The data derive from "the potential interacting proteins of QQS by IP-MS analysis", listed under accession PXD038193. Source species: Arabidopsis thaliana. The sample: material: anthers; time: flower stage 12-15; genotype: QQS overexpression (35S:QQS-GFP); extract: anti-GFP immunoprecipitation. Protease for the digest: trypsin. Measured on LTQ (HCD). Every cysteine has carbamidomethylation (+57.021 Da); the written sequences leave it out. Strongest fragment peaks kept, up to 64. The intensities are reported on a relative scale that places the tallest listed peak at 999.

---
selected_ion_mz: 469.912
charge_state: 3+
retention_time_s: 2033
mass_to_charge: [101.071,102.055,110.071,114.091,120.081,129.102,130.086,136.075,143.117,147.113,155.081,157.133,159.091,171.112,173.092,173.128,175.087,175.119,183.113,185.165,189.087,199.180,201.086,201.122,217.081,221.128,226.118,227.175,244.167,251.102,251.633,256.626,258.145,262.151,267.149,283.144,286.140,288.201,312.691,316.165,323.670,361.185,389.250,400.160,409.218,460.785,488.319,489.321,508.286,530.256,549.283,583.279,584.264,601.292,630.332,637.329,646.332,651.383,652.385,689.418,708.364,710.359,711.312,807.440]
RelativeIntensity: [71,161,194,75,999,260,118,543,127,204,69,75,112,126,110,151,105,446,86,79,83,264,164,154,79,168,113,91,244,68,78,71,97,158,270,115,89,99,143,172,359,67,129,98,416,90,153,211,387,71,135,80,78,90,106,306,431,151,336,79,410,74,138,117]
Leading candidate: ISNNTAVAEVFSR - high
Modified residues: none
Formula: C60H98N18O21
Explained intensity: 36%
Cleavages seen: 9 of 12
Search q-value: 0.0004
Peptide ends: one end was not made by the enzyme
Peak identities:
| m/z | ion |
|---|---|
| 120.081 | imm(F) |
| 175.119 | y1 |
| 409.218 | y3 |
| 708.364 | y6 |
| 508.286 | y4 |
| 637.329 | y5 |
| 102.055 | imm(E) |
| 262.151 | y2 |
| 201.122 | b2 |
| 173.128 | a2 |
| 807.440 | y7 |
| 601.292 | b6 |
| 183.113 | b2-H2O |
| 583.279 | b6-H2O |
| 584.264 | b6-NH3 |
| 530.256 | b5 |